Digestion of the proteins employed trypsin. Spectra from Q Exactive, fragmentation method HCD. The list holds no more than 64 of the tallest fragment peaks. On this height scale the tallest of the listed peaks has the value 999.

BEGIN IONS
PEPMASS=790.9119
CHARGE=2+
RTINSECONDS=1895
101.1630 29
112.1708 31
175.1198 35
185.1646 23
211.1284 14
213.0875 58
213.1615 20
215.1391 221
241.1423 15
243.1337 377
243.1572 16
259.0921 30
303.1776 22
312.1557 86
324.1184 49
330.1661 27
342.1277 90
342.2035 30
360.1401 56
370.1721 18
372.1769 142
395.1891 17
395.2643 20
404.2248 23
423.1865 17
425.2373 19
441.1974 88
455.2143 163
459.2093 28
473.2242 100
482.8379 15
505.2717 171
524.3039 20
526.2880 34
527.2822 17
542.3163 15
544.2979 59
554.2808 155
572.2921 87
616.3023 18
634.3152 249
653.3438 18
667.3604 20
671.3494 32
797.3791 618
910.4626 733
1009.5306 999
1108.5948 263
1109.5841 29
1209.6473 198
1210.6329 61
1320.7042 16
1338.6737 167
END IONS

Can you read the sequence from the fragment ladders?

The precursor m/z of 790.9119 at charge 2+ translates to a neutral mass of 1579.809 Da.

The y series goes from the C-terminus, and its starting value is water plus a proton (19.018):
y1 175.1198: +156.1020 = R
y2 303.1776: +128.0578 = Q
y3 404.2248: +101.0472 = T
y4 505.2717: +101.0469 = T
y5 634.3152: +129.0435 = E
y6 797.3791: +163.0639 = Y
y7 910.4626: +113.0835 = L/I
y8 1009.5306: +99.0680 = V
y9 1108.5948: +99.0642 = V
y10 1209.6473: +101.0525 = T
Taking the last y ion from MH+ leaves 371.17 = a stretch of undetermined residues

In the b series, reading runs from the N-terminus and begins at a proton (1.007):
b2 243.1337: +242.1264 = a gap that could be E + L/I, or K + N
b3 372.1769: +129.0432 = E
b4 473.2242: +101.0473 = T
b5 572.2921: +99.0679 = V

Putting the steps together: [242.1264 Da]ETVVLYETTQR. This is not a full sequence. Mass does not tell L from I, so L stands for either.

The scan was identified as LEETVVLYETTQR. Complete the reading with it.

Gap 242.1264 -> LE (242.127)
Total: 1579.809 Da calculated, 1579.809 Da from the precursor.

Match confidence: very high
Assigned peaks: 1009.5306 = y8, 910.4626 = y7, 797.3791 = y6, 243.1337 = b2, 1108.5948 = y9, 634.3152 = y5, 215.1391 = a2, 1209.6473 = y10, 505.2717 = y4, 455.2143 = b4-H2O, 554.2808 = b5-H2O, 372.1769 = b3, 473.2242 = b4, 342.1277 = EET-H2O internal, 572.2921 = b5, 312.1557 = ETV-H2O internal, 544.2979 = a5, 360.1401 = EET internal, 175.1198 = y1, 259.0921 = EE internal, 459.2093 = EETV internal, 330.1661 = ETV internal, 185.1646 = VL-CO internal, 404.2248 = y3, 303.1776 = y2, 213.1615 = VL internal, 616.3023 = y5-H2O, 653.3438 = b6-H2O